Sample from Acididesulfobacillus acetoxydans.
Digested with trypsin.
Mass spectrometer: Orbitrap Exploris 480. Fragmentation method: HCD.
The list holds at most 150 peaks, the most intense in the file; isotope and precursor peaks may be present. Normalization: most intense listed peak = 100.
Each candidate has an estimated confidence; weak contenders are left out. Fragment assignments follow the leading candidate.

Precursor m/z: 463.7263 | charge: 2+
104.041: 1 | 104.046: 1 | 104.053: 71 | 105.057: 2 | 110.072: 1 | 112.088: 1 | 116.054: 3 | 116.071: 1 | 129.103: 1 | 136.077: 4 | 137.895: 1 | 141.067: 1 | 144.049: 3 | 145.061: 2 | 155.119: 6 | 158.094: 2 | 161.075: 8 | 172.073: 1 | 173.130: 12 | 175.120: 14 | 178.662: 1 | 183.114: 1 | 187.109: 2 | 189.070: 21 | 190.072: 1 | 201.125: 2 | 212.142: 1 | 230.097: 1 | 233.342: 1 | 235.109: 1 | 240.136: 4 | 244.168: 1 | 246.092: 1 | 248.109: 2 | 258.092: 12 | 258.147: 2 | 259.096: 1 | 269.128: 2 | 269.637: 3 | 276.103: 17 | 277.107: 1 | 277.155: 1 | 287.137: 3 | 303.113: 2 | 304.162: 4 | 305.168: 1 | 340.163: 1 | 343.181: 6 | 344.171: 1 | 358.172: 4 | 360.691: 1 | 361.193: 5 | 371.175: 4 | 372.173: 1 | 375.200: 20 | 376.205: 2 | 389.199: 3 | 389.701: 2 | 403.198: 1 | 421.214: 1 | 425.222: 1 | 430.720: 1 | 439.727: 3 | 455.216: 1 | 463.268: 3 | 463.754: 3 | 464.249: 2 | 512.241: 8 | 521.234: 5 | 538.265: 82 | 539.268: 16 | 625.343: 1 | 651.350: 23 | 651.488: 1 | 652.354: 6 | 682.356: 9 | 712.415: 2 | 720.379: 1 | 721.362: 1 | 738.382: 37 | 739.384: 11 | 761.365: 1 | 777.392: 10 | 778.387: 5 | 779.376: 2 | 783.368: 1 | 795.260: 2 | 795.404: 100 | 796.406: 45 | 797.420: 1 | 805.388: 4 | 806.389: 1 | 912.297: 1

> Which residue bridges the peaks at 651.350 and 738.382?
Gap 87.032: serine (S), residue mass 87.032.

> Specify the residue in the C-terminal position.
Arginine (R).

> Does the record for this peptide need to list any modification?
The answer is no.

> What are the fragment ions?
y1 +R = 175.12, y2 +E = 304.16, y3 +A = 375.20, y4 +Y = 538.27, y4++ = 269.64, y5 +I = 651.35, y6 +S = 738.38, y7 +G = 795.40, b2 +MG = 189.07, b3 +S = 276.10, y1-NH3 = 158.09, y2-NH3 = 287.14, y3-NH3 = 358.17, y4-NH3 = 521.23, y6-NH3 = 721.36, y6-H2O++ = 360.69, y7-H2O = 777.39, y7-H2O++ = 389.20, b3-H2O = 258.09, b4-H2O = 371.18, a2 = 161.08, a3 = 248.11, precursor-NH3++ = 455.22, GS internal = 145.06, SI-CO internal = 173.13, SI-H2O internal = 183.11, SI internal = 201.13, YA internal = 235.11, GSI-H2O internal = 240.14, GSI internal = 258.15, IY internal = 277.16, GSIY internal = 421.21, M immonium = 104.05, R-NH3 immonium = 112.09, Y immonium = 136.08, M immonium 13C = 105.06, b2 13C = 190.07, b3-H2O 13C = 259.10, b3 13C = 277.11, y2 13C = 305.17, y3 13C = 376.21, y7-H2O++ 13C = 389.70, y4 13C = 539.27, y5 13C = 652.35, y6 13C = 739.38, y7 13C = 796.41

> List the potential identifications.
MGSIYAER
Posterior probability: 99%
Could also be: none close